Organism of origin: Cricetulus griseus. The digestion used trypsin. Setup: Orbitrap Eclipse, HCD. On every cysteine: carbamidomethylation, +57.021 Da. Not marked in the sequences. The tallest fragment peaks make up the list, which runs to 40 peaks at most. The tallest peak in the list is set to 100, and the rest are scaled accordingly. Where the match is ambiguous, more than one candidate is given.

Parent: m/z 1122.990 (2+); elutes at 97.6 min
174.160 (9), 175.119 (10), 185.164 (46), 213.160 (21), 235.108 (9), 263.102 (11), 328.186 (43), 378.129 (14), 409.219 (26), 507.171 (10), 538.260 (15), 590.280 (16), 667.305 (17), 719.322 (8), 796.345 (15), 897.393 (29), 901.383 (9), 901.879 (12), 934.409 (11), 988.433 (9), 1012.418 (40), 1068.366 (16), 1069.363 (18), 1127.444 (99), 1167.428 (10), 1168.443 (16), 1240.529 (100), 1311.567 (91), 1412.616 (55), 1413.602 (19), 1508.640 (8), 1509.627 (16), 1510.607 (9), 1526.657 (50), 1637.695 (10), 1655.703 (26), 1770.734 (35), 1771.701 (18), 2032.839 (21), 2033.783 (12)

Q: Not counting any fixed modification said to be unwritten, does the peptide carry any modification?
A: No modifications to list.

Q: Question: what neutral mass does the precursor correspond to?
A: That works out to 2243.965 Da: (m/z − 1.00728) × 2.

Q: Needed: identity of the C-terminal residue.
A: Arginine, written R.

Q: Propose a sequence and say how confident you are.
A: VIDFDENTALDDTEEESFR
How sure: high

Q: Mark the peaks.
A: 175.119 y_1, 409.219 y_3, 538.260 y_4, 667.305 y_5, 796.345 y_6, 897.393 y_7, 1012.418 y_8, 1127.444 y_9, 1240.529 y_10, 1311.567 y_11, 1412.616 y_12, 1526.657 y_13, 1655.703 y_14, 1770.734 y_15, 213.160 b_2, 328.186 b_3, 590.280 b_5, 719.322 b_6, 934.409 b_8, 1508.640 y_13-H2O, 1509.627 y_13-NH3, 1637.695 y_14-H2O, 988.433 b_9-NH3, 185.164 a_2, 235.108 int. SF, 263.102 int. DF, 378.129 int. DFD, 507.171 int. DFDE

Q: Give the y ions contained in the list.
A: y1, y3, y4, y5, y6, y7, y8, y9, y10, y11, y12, y13, y14 and y15.

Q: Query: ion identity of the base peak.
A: The ion y_10 gives the peak at m/z 1240.529; it corresponds to the last 10 residues (LDDTEEESFR), charge 1+.